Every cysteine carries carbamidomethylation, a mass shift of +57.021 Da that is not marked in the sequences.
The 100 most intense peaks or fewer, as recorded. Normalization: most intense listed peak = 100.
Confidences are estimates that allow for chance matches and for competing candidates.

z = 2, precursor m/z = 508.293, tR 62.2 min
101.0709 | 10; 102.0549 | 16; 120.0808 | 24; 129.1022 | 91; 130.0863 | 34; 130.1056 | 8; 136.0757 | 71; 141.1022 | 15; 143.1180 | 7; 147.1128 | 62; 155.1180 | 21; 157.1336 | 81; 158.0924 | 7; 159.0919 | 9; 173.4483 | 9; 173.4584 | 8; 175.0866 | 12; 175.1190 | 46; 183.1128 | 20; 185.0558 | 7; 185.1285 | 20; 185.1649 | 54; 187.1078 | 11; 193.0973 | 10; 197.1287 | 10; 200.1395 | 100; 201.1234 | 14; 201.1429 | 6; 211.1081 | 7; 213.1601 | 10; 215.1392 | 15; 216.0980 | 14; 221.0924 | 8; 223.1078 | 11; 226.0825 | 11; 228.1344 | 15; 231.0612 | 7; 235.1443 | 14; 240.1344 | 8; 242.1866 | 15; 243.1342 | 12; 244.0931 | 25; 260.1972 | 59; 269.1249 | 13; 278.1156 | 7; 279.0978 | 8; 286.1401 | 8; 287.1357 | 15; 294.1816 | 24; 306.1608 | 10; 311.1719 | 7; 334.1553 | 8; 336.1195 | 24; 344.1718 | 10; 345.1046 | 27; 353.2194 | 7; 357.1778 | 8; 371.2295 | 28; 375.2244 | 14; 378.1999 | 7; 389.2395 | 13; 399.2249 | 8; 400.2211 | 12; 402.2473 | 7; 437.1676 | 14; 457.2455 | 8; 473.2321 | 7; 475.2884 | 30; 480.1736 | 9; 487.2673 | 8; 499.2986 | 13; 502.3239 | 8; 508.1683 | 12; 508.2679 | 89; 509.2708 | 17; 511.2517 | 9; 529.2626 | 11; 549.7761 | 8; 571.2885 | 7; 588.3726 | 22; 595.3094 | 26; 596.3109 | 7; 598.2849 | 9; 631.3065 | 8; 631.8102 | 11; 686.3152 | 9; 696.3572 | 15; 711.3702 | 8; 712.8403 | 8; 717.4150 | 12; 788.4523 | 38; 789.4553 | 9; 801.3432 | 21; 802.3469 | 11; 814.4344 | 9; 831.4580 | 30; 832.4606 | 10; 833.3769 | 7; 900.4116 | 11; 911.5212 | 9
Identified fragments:
m/z 147.1128: y1
m/z 260.1972: y2
m/z 475.2884: y5
m/z 588.3726: y6
m/z 717.4150: y7
m/z 831.4580: y8
m/z 185.1285: b2
m/z 129.1022: y1-18
m/z 130.0863: y1-17
m/z 814.4344: y8-17
m/z 157.1336: a2
m/z 216.0980: internal GGT
m/z 228.1344: internal LGG
m/z 357.1778: internal LNE
m/z 102.0549: E immonium
m/z 130.1056: y1-18+i
m/z 832.4606: y8+i
Best match: ALNELGGTLK [fairly confident, 95%]
Formula: C44H78N12O15
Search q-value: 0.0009
Organism: Fusobacterium nucleatum
Observed mass: 1014.571 Da
Likely interfering peptide: IKEIVNETGYDIK (3+), giving b2 242.1866, b3 371.2295, y3 375.2244, y5 595.3094, y6 696.3572

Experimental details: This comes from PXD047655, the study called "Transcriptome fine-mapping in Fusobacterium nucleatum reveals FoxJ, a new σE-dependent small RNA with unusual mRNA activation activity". The sample was obtained from Fusobacterium nucleatum subsp. nucleatum ATCC 23726. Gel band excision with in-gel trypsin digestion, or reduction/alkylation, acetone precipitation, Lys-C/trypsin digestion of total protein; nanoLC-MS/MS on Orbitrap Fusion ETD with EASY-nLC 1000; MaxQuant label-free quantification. The digesting enzyme was trypsin. Spectra were recorded on Orbitrap Fusion using HCD fragmentation.